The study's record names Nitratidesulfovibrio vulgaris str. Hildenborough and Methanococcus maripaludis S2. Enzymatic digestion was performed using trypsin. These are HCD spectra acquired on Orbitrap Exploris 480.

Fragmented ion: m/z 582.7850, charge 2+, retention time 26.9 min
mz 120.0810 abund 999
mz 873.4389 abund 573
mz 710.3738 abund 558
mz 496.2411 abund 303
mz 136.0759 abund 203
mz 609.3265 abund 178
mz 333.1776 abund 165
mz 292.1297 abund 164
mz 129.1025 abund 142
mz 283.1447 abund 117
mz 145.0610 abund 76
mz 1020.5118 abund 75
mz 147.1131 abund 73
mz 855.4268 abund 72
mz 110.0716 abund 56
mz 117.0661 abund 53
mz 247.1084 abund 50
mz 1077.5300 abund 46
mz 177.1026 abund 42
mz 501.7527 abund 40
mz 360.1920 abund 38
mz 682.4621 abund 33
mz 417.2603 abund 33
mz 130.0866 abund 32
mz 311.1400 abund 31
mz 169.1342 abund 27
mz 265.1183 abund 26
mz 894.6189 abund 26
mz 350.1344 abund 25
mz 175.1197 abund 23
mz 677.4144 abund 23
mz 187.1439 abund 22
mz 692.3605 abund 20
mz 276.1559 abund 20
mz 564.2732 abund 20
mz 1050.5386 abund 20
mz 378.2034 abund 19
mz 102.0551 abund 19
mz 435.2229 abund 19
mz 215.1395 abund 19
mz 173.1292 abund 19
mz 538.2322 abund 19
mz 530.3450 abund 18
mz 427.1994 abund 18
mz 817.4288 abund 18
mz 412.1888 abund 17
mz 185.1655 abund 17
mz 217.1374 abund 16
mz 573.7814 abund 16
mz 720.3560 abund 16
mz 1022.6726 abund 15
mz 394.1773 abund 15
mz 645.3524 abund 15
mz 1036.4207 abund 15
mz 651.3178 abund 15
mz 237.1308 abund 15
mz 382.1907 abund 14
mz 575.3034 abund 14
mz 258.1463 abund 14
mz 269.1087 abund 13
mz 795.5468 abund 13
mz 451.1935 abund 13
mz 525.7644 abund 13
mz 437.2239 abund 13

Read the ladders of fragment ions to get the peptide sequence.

Given a precursor m/z of 582.7850 and a charge of 2+, the neutral mass equals 1163.555 Da.

Series: y; read from: C-terminus; start: water plus a proton (19.018):
y1 147.1131: +128.0953 = K
y2 276.1559: +129.0428 = E
y3 333.1776: +57.0217 = G
y4 496.2411: +163.0635 = Y
y5 609.3265: +113.0854 = L/I
y6 710.3738: +101.0473 = T
y7 873.4389: +163.0651 = Y
y8 1020.5118: +147.0729 = F
y9 1077.5300: +57.0182 = G
Difference between MH+ and the last y ion: 87.03 = S

b-ion series, N-terminus onward, starting at 1.007 (a proton):
b2 145.0610: +144.0537 = perhaps G + S (order unknown)
b3 292.1297: +147.0687 = F

Match: SGFYTIYGEK, calculated mass 1163.550 Da. These steps cannot tell L from I.

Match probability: 99%
Identified fragments: {"y1": 147.1131, "y2": 276.1559, "y3": 333.1776, "y4": 496.2411, "y5": 609.3265, "y6": 710.3738, "y7": 873.4389, "y7++": 437.2239, "y8": 1020.5118, "y9": 1077.5300, "b2": 145.0610, "b3": 292.1297, "y1-H2O": 129.1025, "y1-NH3": 130.0866, "y2-H2O": 258.1463, "y6-H2O": 692.3605, "y7-H2O": 855.4268, "y8-H2O++": 501.7527, "b5-H2O": 538.2322, "b6-H2O": 651.3178, "a2": 117.0661, "precursor-H2O++": 573.7814, "internal TI-CO": 187.1439, "internal TI": 215.1395, "internal YT-H2O": 247.1084, "internal YT": 265.1183, "internal FY-CO": 283.1447, "internal FY": 311.1400, "internal YGE": 350.1344, "internal YTI-H2O": 360.1920, "internal YTI": 378.2034, "internal FYT-H2O": 394.1773, "internal FYT": 412.1888, "internal TIYG": 435.2229, "E immonium": 102.0551, "F immonium": 120.0810, "Y immonium": 136.0759}